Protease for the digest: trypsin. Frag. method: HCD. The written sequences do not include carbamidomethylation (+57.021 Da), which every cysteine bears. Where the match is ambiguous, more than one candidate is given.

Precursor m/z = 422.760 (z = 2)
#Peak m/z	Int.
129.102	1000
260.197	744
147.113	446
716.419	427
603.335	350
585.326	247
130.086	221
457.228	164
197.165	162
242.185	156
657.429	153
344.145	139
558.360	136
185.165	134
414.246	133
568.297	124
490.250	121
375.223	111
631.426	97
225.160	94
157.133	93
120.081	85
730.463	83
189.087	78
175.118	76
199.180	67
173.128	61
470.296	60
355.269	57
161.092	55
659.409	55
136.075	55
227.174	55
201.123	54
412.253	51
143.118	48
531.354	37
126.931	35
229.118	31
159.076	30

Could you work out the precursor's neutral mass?
Result 843.505 Da; calc: (m/z − 1.00728) × 2.

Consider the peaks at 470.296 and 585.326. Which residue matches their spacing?
The residue mass of aspartate (D) is 115.027, which matches the gap of 115.030.

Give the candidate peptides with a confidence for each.
KLIDDLK
Estimated probability: 0.99

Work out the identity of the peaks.
y1-18: 129.102
y1-17: 130.086
y1: 147.113
internal-LI-28: 199.180
internal-ID-28: 201.123
b2-17: 225.160
internal-LI: 227.174
internal-ID: 229.118
b2: 242.185
y2: 260.197
internal-IDD: 344.145
b3: 355.269
y3: 375.223
prec-17(2+): 414.246
internal-LIDD: 457.228
b4: 470.296
y4: 490.250
b5-17: 568.297
b5: 585.326
y5: 603.335
y6: 716.419

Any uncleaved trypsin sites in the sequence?
Missed after K1; count 1.

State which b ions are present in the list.
b2, b3, b4 and b5.